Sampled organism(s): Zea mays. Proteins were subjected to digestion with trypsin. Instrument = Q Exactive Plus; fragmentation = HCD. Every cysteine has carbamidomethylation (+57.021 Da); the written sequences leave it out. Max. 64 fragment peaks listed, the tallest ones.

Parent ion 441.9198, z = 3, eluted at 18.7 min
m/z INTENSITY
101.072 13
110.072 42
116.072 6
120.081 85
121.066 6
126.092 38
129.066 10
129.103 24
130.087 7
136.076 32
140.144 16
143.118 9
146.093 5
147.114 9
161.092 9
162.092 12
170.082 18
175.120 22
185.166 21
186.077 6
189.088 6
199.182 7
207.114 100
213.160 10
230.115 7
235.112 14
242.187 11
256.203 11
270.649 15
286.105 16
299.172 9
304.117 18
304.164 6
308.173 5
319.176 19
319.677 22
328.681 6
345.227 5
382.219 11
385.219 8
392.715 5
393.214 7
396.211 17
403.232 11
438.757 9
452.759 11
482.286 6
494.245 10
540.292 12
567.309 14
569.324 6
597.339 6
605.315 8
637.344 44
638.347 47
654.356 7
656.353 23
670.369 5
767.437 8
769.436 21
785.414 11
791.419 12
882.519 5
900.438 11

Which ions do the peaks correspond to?
a2 at 101.072, imm(H) at 110.072, b2 at 129.066, y1 at 175.120, internal HLG at 308.173, y6-H2O++ at 319.677, y6++ at 328.681, y3 at 345.227, y7++ at 385.219, y4 at 482.286, y5 at 569.324, y6-H2O at 638.347, y6 at 656.353, y7 at 769.436, y8 at 882.519

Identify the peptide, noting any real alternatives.
GAK(mal)VILSSHLGR
Est. probability: 0.90
Runners-up: none close